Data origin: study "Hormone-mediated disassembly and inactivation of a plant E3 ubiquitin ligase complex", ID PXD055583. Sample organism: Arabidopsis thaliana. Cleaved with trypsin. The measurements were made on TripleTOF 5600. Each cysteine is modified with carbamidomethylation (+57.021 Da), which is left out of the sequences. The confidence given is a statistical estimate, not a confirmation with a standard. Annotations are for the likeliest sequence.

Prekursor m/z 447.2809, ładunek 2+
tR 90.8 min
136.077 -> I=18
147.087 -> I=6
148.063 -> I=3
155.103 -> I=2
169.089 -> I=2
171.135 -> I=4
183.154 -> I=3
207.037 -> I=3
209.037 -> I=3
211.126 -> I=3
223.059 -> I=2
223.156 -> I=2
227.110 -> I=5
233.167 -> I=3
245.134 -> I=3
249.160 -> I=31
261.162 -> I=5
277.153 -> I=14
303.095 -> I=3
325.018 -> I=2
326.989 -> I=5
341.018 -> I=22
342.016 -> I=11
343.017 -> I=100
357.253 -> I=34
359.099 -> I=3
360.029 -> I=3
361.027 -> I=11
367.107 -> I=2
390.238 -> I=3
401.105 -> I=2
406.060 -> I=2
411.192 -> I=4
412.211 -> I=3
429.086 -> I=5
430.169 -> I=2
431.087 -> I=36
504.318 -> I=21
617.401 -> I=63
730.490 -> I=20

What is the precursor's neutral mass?
The calculation (m/z − 1.00728) × 2 returns 892.547 Da.

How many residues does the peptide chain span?
Residues: 7.

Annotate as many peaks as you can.
357.253 [y3 +PLK], 504.318 [y4 +F], 617.401 [y5 +L], 730.490 [y6 +L], 277.153 [b2 +YL], 390.238 [b3 +L], 249.160 [a2], 261.162 [int. LF], 136.077 [immonium Y]

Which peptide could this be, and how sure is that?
{"YLLFPLK": "90%"}

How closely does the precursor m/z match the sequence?
From the calculated m/z, 447.2784, an error of +5.6 ppm follows.

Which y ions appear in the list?
y3, y4, y5 and y6.